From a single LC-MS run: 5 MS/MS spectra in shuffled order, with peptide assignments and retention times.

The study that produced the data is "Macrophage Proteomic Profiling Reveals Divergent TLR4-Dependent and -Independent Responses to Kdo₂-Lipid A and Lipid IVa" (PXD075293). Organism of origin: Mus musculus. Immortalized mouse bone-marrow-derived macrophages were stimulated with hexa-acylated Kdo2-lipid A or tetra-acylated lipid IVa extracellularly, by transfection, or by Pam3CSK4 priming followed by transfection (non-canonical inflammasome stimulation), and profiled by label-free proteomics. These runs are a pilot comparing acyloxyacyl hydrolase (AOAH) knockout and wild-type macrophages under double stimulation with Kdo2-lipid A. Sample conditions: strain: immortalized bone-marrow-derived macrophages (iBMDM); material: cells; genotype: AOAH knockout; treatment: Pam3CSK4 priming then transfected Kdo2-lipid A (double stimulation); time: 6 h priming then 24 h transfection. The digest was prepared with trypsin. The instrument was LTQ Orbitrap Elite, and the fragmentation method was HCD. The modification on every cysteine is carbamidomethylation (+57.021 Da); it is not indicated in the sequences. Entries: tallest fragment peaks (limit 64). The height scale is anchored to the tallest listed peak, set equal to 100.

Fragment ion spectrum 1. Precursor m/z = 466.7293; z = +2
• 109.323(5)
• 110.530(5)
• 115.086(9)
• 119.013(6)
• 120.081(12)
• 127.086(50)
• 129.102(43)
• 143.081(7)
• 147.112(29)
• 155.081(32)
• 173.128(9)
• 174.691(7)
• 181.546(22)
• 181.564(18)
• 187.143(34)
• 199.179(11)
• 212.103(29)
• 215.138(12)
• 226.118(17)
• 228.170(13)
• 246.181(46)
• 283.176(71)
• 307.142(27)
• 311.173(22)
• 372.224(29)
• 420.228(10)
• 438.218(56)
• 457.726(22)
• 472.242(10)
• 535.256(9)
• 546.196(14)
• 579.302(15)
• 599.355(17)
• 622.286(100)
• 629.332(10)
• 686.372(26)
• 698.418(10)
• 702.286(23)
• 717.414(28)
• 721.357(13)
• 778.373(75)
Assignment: GPGVSDICK [99%]
Peak identities:
147.112: y1+
307.142: y2+
420.228: y3+
535.256: y4+
622.286: y5+
721.357: y6+
778.373: y7+
438.218: y8++
155.081: b2+
212.103: b3+
311.173: b4+
129.102: y1-H2O+
127.086: a2+
283.176: a4+
457.726: prec-H2O++
Retention time: 45.1 min

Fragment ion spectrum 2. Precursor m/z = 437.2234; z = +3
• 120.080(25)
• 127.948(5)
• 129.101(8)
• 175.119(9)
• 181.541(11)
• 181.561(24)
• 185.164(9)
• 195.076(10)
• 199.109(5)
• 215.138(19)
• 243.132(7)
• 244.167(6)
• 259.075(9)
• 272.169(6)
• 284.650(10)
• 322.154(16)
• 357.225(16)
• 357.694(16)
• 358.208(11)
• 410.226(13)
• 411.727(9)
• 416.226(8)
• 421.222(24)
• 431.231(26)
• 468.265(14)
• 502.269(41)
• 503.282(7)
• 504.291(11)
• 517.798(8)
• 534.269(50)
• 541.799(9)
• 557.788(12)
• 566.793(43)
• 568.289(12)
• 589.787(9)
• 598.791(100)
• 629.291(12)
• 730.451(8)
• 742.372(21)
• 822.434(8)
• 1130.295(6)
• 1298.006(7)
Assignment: LEDRDLFVM[+15.9949]R [99%]
Peak identities:
175.119: y1+
322.154: y2+
421.222: y3+
568.289: y4+
284.650: y4++
534.269: y8++
598.791: y9++
243.132: b2+
629.291: b5+
742.372: b6+
357.225: y3-CH4SO+
504.291: y4-CH4SO+
502.269: y8-CH4SO++
566.793: y9-CH4SO++
589.787: y9-H2O++
215.138: a2+
120.080: imm F
Retention time: 63.5 min

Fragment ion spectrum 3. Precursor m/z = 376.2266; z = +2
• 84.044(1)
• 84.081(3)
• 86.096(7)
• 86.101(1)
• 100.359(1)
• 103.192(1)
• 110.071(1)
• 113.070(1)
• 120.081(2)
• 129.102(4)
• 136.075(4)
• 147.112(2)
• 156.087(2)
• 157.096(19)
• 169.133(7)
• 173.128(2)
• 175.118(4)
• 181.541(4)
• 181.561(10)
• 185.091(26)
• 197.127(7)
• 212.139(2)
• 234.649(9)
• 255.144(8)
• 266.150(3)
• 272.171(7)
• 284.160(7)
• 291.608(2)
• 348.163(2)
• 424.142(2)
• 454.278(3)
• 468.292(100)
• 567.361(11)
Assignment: SPVPVPR [85%]
Peak identities:
175.118: y1+
272.171: y2+
468.292: y4+
234.649: y4++
567.361: y5+
185.091: b2+
284.160: b3+
255.144: y2-NH3+
266.150: b3-H2O+
157.096: a2+
169.133: int(PV-CO)
197.127: int(PV)
Retention time: 46.6 min

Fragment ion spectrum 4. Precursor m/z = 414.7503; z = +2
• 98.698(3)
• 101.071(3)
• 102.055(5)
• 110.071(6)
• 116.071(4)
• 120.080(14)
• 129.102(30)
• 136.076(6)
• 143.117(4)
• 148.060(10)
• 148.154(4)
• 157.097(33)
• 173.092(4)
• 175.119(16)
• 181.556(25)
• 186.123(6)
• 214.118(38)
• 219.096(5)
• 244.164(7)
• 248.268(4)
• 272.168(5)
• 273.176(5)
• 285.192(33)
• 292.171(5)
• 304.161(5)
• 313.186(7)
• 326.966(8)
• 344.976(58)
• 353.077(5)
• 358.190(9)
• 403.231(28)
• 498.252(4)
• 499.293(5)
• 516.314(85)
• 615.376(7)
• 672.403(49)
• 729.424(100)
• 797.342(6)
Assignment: VGGVLVER [99%]
Peak identities:
175.119: y1+
304.161: y2+
403.231: y3+
516.314: y4+
615.376: y5+
672.403: y6+
729.424: y7+
157.097: b2+
214.118: b3+
313.186: b4+
129.102: a2+
186.123: a3+
285.192: a4+
102.055: imm E
Retention time: 51.4 min

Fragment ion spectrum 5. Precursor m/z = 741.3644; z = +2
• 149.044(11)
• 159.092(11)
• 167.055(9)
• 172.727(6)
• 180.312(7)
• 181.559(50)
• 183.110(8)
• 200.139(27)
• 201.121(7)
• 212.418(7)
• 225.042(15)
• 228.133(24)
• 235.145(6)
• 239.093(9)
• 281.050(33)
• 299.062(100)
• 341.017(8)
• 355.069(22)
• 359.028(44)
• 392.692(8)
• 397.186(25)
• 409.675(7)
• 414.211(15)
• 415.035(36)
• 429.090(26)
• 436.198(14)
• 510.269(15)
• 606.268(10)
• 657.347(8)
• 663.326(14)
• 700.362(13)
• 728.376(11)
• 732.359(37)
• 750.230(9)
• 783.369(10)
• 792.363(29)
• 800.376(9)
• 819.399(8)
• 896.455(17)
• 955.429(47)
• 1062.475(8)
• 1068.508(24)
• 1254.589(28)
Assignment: QVWLYEQVNM[+15.9949]R [99%]
Peak identities:
436.198: y3+
663.326: y5+
792.363: y6+
955.429: y7+
1068.508: y8+
1254.589: y9+
228.133: b2+
414.211: b3+
819.399: b6+
397.186: b3-NH3+
510.269: b4-NH3+
200.139: a2+
732.359: prec-H2O++
159.092: imm W
Retention time: 81.6 min